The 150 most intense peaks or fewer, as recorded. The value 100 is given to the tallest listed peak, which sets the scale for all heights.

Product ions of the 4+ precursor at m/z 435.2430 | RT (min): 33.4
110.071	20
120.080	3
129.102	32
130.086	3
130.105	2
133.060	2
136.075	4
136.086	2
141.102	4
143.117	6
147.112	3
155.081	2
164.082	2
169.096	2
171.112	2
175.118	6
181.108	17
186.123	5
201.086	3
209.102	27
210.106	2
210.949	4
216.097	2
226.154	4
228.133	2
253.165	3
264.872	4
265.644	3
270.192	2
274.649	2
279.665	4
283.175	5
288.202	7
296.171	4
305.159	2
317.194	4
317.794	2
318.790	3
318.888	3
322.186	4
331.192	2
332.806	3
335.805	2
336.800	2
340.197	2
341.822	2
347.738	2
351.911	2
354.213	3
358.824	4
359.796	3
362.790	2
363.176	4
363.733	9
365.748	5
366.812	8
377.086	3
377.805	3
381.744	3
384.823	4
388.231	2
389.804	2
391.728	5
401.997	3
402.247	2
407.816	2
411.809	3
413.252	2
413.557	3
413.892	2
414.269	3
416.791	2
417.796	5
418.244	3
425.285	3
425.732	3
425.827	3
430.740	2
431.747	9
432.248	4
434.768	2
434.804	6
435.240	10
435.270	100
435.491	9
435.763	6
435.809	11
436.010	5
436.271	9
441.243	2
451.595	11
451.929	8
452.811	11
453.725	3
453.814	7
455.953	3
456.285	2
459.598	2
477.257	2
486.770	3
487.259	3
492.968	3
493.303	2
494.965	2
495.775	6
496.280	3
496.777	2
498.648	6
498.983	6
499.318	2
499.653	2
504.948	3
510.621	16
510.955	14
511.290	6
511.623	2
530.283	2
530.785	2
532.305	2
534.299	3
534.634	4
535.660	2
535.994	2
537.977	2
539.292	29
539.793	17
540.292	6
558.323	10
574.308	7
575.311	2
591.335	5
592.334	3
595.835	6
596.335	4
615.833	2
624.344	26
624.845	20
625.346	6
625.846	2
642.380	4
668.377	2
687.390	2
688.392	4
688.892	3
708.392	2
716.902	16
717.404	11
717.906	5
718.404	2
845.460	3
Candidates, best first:
1. HAPGKGLSQSALPYRR [high, 99%]
Mods: none
Molecular formula: C76H124N26O21
Calculated mass: 1736.9434 Da
Matched intensity: 48%
Bonds covered: 12 of 15
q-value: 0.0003
Source protein: Small ribosomal subunit protein uS15 (RPS13, P62277)
Species: Homo sapiens
Order taken from the database: A11-L12, P13-R15
Interpreted peaks: 110.07 Imm-H; 136.08 Imm-Y; 141.10 AP-CO internal; 143.12 GL-CO internal; 155.08 PG internal; 169.10 AP internal; 171.11 GL internal; 175.12 y1; 181.11 a2; 186.12 GK internal; 209.10 b2; 210.11 b2 M+1; 216.10 SQ internal; 265.64 b6-H2O²⁺; 274.65 b6²⁺; 283.18 PGK internal; 296.17 y4²⁺; 322.19 b7-H2O²⁺; 331.19 b7²⁺; 340.20 PGKG internal; 354.21 APGK internal; 363.18 b4; 388.23 y6²⁺; 430.74 precursor-H2O⁴⁺; 431.75 y7²⁺; 432.25 y7²⁺ M+1; 435.24 precursor⁴⁺; 435.49 precursor⁴⁺ M+1; 477.26 y3-NH3; 486.77 y8-H2O²⁺; 487.26 y8-NH3²⁺; 495.78 y8²⁺; 496.28 y8²⁺ M+1; 496.78 y8²⁺ M+2; 510.62 y14³⁺; 510.96 y14³⁺ M+1; 511.29 y14³⁺ M+2; 511.62 y14³⁺ M+3; 530.28 b6-H2O; 534.30 y15³⁺; 534.63 y15³⁺ M+1; 539.29 y9²⁺; 539.79 y9²⁺ M+1; 540.29 y9²⁺ M+2; 574.31 b12²⁺; 591.34 y4; 592.33 y4 M+1; 595.84 y10²⁺; 596.34 y10²⁺ M+1; 615.83 y11-NH3²⁺; 624.34 y11²⁺; 624.85 y11²⁺ M+1; 625.35 y11²⁺ M+2; 625.85 y11²⁺ M+3; 687.39 y5-NH3; 688.39 y12²⁺; 688.89 y12²⁺ M+1; 708.39 y13-NH3²⁺; 716.90 y13²⁺; 717.40 y13²⁺ M+1; 717.91 y13²⁺ M+2; 718.40 y13²⁺ M+3; 845.46 y7-NH3

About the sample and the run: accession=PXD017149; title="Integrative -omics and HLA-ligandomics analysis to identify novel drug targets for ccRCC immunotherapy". The sample was prepared from Homo sapiens. Recorded for this sample: material: tumor tissue; clinical group: clear cell renal cell carcinoma; extract: HLA class II peptides (Tü39 and L243 immunoprecipitation). No protease was used to prepare these peptides. Instrument: LTQ Orbitrap; fragmentation: HCD.